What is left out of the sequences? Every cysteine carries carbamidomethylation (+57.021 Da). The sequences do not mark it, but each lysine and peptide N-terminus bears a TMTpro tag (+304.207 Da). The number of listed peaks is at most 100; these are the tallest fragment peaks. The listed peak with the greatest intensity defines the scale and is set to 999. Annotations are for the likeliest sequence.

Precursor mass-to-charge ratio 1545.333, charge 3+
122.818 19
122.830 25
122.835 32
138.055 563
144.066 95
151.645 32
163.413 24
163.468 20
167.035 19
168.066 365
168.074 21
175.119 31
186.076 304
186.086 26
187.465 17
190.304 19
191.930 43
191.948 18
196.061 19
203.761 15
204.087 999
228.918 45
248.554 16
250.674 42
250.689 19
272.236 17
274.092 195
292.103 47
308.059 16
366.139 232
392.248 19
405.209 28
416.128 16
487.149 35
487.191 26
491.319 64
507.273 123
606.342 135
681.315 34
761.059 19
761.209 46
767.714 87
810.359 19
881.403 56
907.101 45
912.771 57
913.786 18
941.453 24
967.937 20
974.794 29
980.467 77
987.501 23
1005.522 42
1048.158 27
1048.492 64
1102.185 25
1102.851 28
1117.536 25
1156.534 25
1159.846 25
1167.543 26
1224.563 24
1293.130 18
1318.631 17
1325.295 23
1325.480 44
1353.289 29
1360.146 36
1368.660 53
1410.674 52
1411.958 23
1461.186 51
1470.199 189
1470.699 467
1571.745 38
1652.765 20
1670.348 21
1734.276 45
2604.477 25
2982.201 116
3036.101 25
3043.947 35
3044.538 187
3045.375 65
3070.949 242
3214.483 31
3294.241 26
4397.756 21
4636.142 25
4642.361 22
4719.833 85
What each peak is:
mz,ion
204.087,ox HexNAc
138.055,ox HexNAc fragment
1470.699,Y1++ isotope
168.066,ox HexNAc-2H2O
186.076,ox HexNAc-H2O
366.139,ox HexHexNAc
274.092,ox NeuAc-H2O
1470.199,Y1++
606.342,b3+
507.273,b2+
144.066,ox HexNAc fragment
980.467,y8+
1048.492,Y2+++ isotope
912.771,Y0+++
881.403,y7+
1368.660,Y0++
292.103,ox NeuAc
1005.522,b7+
1571.745,Y2++
681.315,y5+
175.119,y1+
405.209,y3+
1048.158,Y2+++
1102.185,Y3+++
1117.536,y9+
987.501,b7-H2O+
1652.765,Y3++
810.359,y6+
392.248,b1+
Sequence: SDVPNTSPNSTSQHVAEFETER plus an N-glycan near 1898 Da; its composition is open (90%)
Measured neutral mass: 4632.977 Da

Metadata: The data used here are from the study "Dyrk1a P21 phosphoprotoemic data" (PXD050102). The sample was prepared from Mus musculus. Sample conditions: material: whole brain; time: postnatal day 21; extract: phosphopeptide immunoaffinity enrichment. Proteins were subjected to digestion with trypsin. Fragmentation was carried out by HCD, with Orbitrap Fusion as the instrument.